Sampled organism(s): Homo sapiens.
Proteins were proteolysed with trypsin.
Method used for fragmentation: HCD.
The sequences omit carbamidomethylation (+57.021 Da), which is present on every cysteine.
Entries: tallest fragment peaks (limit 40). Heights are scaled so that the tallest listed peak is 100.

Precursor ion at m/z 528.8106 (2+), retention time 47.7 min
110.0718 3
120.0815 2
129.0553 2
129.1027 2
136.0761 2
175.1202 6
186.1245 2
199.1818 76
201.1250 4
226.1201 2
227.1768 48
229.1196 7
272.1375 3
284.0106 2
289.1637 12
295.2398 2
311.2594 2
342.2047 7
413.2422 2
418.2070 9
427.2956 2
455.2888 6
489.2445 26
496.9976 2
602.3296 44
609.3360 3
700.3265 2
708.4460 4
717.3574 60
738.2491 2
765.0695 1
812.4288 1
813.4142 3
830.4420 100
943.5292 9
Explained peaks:
  830.4420 y7
  199.1818 a2
  717.3574 y6
  227.1768 b2
  602.3296 y5
  489.2445 y4
  289.1637 y2
  943.5292 y8
  418.2070 y3
  342.2047 internal-LLD
  229.1196 internal-LD
  175.1202 y1
  455.2888 b4
  201.1250 internal-LD-CO
  272.1375 y2-NH3
  813.4142 y7-NH3
  700.3265 y6-NH3
  427.2956 a4
  413.2422 internal-LDLA
  812.4288 y7-H2O
Best candidate: LLLDLAENR (99%)
Molecular formula: C46H81N13O15
Calculated mass: 1055.5975 Da
Precursor error: +8.6 ppm
Intensity explained: 93%
Cleavages seen: 8 of 8
Protein match: Protein tyrosine phosphatase domain-containing protein 1 (PTPDC1, A2A3K4)
Position in protein: 295-303
Species: Homo sapiens
Neutral mass: 1055.607 Da
Residues the ladder does not order: none